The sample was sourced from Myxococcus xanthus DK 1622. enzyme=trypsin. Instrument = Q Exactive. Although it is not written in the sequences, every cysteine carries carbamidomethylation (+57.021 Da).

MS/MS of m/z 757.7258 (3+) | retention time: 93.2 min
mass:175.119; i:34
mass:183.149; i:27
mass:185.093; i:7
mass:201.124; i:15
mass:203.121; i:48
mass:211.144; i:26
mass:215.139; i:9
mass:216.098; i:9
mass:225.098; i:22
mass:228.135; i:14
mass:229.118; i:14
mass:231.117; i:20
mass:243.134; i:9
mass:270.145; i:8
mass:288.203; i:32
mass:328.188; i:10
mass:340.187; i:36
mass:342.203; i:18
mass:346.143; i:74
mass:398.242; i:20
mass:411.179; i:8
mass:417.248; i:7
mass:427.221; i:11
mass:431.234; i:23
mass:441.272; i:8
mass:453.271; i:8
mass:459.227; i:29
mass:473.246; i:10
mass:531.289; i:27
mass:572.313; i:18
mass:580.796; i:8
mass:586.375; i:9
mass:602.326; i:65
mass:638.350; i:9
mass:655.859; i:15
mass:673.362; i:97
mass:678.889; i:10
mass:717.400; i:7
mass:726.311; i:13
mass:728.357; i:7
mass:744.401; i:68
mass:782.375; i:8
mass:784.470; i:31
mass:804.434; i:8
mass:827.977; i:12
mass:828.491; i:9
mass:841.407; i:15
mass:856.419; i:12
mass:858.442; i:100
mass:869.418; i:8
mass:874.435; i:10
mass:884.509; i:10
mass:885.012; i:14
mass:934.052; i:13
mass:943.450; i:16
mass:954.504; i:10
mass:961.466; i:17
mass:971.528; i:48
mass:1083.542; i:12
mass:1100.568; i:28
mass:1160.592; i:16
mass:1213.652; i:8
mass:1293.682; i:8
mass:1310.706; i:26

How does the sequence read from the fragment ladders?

Precursor m/z 757.7258 at 3+ works out to 2270.156 Da neutral mass.

y series | from C-terminus | start H2O + H+ (19.018):
y1 175.119: +156.101 = R
y2 288.203: +113.084 = L/I
y3 417.248: +129.045 = E
y4 531.289: +114.041 = N
y5 602.326: +71.037 = A
y6 673.362: +71.036 = A
y7 744.401: +71.039 = A
y8 858.442: +114.041 = N
y9 971.528: +113.086 = L/I
y10 1100.568: +129.040 = E
y11 1213.652: +113.084 = L/I
y12 1310.706: +97.054 = P
Spacing between the final y ion and MH+: 960.46 = a gap of unknown composition

The b ions, taken from the N-terminus, build up from a proton (1.007):
b2 231.117: +230.110 = a gap (could be E + T, or M + V, in either order)
b3 346.143: +115.026 = D
b4 459.227: +113.084 = L/I
b5 572.313: +113.086 = L/I
b? 874.435: +302.122 = a gap of unknown composition
b? 961.466: +87.031 = S

These singly charged ions give only part of the sequence: [gap 230.110]DLL[gap 302.122]SPLELNAAANELR. Mass does not tell L from I, so L stands for either.

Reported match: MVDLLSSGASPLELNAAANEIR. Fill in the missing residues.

230.110 Da is MV, whose residues add up to 230.109.
302.122 Da is SSGA, whose residues add up to 302.123.
The peptide's calculated mass is 2270.158 Da.

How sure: 0.99
Annotated peaks: 858.442 is y8, 673.362 is y6, 346.143 is b3, 744.401 is y7, 602.326 is y5, 971.528 is y9, 203.121 is a2, 340.187 is int PLE, 175.119 is y1, 288.203 is y2, 459.227 is b4, 1100.568 is y10, 183.149 is int PL-CO, 531.289 is y4, 211.144 is int PL, 1310.706 is y12, 431.234 is a4, 231.117 is b2, 572.313 is b5, 342.203 is int DLL, 961.466 is b10, 943.450 is b10-H2O, 201.124 is int LS, 655.859 is y12++, 229.118 is int DL, 228.135 is int LN, 856.419 is b9-H2O, 1083.542 is y10-NH3, 427.221 is int SPLE, 874.435 is b9, 328.188 is int VDL, 954.504 is y9-NH3, 243.134 is int LE, 638.350 is int PLELNA, 215.139 is int LE-CO, 216.098 is int SGA, 453.271 is int PLEL, 1213.652 is y11, 441.272 is int VDLL, 1293.682 is y12-NH3, 185.093 is int SP, 417.248 is y3